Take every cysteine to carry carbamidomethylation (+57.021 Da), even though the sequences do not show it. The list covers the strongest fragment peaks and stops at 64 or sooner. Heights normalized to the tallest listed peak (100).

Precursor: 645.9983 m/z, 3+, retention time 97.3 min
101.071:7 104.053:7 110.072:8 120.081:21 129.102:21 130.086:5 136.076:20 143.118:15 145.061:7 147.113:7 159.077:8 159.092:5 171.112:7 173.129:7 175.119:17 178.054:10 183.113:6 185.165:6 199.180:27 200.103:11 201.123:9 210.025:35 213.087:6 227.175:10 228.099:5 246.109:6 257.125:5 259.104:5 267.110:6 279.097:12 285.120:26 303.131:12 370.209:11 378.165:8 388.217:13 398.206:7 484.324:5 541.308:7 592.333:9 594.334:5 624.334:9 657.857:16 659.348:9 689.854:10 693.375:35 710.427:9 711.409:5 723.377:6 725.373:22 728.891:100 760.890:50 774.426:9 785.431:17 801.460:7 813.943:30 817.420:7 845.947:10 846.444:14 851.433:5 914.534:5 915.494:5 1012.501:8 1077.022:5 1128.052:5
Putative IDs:
#1 SGTGIAAMSVMRPELIM[+15.9949]R | 85%
#2 SGTGIAAMSVM[+15.9949]RPELIMR | 15%
Mods: oxidation on M17
Elemental formula: C80H142N24O25S3
Calculated monoisotopic mass: 1934.9740 Da
Share of listed intensity explained: 49%
Cleavages seen: 8 of 17
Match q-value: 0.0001
Neutral mass: 1934.973 Da
Order not fixed by the main ion series: S1-G2, S9-M17
Peak annotations, taking the likeliest candidate:
ion	m/z
y1	175.119
y10^2+	624.334
y11^2+	689.854
y12^2+	725.373
y13^2+	760.890
y15^2+	845.947
b2	145.061
b3	246.109
b4	303.131
y4-64	484.324
y5-18	659.348
y10-64^2+	592.333
y11-64^2+	657.857
y12-64^2+	693.375
y13-64^2+	728.891
y15-64^2+	813.943
b3-18	228.099
b4-18	285.120
b5-18	398.206
Imm-M	104.053
y15^2+ iso1	846.444

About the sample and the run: This one is from Dreissena rostriformis bugensis. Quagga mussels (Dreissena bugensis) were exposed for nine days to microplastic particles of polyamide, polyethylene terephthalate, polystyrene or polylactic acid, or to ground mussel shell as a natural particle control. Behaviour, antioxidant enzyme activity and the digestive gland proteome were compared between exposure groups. Conditions of this sample: material: digestive gland. Protein cleavage by trypsin. The measurements were made on Q Exactive HF-X.